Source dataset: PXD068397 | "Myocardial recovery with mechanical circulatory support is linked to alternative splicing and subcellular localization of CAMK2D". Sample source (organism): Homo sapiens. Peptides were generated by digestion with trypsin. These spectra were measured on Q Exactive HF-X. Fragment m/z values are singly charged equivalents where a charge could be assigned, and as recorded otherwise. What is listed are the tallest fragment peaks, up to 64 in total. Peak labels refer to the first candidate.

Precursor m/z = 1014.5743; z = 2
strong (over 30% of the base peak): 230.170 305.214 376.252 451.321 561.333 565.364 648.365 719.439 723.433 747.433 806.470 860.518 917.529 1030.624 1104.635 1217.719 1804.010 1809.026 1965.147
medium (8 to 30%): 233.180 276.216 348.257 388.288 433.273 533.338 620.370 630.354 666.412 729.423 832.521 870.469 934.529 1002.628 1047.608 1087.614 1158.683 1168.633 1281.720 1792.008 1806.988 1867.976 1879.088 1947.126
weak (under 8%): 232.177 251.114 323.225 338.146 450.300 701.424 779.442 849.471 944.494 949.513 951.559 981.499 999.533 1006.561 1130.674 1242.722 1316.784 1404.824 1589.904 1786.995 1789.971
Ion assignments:
305.214	whole tag
348.257	a1
376.252	b1
433.273	b2
451.321	y1
533.338	a3
561.333	b3
565.364	y2
620.370	a4
630.354	b4-H2O
648.365	b4
666.412	y3
719.439	a5
723.433	y4
729.423	b5-H2O
747.433	b5
806.470	y5-CH4SO
832.521	a6
860.518	b6
870.469	y5
934.529	y6-CH4SO
981.499	y6-NH3
1002.628	a8
1030.624	b8
1047.608	y7-CH4SO
1104.635	y8-CH4SO
1158.683	b9
1168.633	y8
1217.719	y9-CH4SO
1281.720	y9
1316.784	y10-CH4SO
Matches:
#1 [TMTpro]-AGQSVIGLQM[Oxidation]GTNK[TMTpro]	0.99
Modifications: a TMTpro tag on the N-terminus, oxidation on M10 and a TMTpro tag on K14
Calculated mass: 2027.1331 Da
Precursor error: +0.5 ppm
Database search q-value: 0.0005
From protein: Calponin-3 (CNN3, Q15417)
Location: 159-172
Organism: Homo sapiens
Observed mass: 2027.134 Da